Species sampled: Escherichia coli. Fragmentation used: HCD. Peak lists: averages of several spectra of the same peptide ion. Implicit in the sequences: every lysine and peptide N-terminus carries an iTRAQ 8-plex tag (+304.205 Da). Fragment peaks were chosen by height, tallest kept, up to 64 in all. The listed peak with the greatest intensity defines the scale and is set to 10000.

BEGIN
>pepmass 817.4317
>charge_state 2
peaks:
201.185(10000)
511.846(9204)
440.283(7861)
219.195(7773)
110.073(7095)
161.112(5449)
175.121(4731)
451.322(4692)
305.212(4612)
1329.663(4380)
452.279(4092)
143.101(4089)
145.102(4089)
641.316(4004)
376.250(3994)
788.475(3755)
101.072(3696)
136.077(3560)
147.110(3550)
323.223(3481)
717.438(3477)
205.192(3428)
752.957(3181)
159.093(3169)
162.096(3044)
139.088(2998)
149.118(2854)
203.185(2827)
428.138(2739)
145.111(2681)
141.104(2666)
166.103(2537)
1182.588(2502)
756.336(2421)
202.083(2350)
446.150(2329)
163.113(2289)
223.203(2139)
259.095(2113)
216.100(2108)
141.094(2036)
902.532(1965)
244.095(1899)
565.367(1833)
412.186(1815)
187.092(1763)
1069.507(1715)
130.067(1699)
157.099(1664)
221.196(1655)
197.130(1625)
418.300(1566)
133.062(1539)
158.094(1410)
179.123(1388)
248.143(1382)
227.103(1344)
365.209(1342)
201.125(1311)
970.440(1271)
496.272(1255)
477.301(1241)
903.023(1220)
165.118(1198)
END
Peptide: FLVVDDFSTMR
ID confidence: 0.90
Mods: only the fixed ones | Chemical formula: C67[13C]7H116N17[15N]O21S | Theoretical neutral mass: 1632.8488 Da | Share of listed intensity explained: 15% | Protein match: Chemotaxis protein CheY (cheY, P0AE67) | Position in protein: 8-18
What each peak is:
158.09 → y1-NH3
175.12 → y1
305.21 → intact tag
452.28 → b1
565.37 → b2
641.32 → y5
756.34 → y6
970.44 → y8
1069.51 → y9
1182.59 → y10